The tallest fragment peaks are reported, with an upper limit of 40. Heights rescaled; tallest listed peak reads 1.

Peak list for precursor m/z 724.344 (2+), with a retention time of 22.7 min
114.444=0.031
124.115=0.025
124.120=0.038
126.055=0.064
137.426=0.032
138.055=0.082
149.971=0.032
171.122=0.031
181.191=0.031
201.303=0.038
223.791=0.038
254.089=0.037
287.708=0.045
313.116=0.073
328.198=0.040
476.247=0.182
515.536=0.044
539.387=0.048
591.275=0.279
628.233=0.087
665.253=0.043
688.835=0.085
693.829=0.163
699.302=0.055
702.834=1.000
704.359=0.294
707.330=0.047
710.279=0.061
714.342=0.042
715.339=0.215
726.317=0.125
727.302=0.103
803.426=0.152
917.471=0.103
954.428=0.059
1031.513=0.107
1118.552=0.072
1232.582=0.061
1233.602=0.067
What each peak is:
476.247	y4
591.275	y5
704.359	y6
803.426	y7
917.471	y8
1031.513	y9
1118.552	y10
1232.582	y11
313.116	b3-17
628.233	b6-17
726.317	b7-18
727.302	b7-17
954.428	b9-18
715.339	prec-18^2
Proposed sequence: QSNSNNVIDSNQK (prob. 99%)
Chemical formula: C56H94N20O25; Bond coverage: 8 of 12; Neutral mass: 1446.673 Da; Residues whose order the peaks leave open: Q1-S2, S10-K13

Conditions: Taxon: Streptococcus pneumoniae. The sample: strain: CCUG 17113; material: intact cells (surface-shaved peptides); medium: Columbia agar with 5% horse blood; time: 18 h (stationary phase); extract: trypsin surface shaving; method: Orbitrap Fusion Lumos, DDA. Proteins were subjected to digestion with trypsin.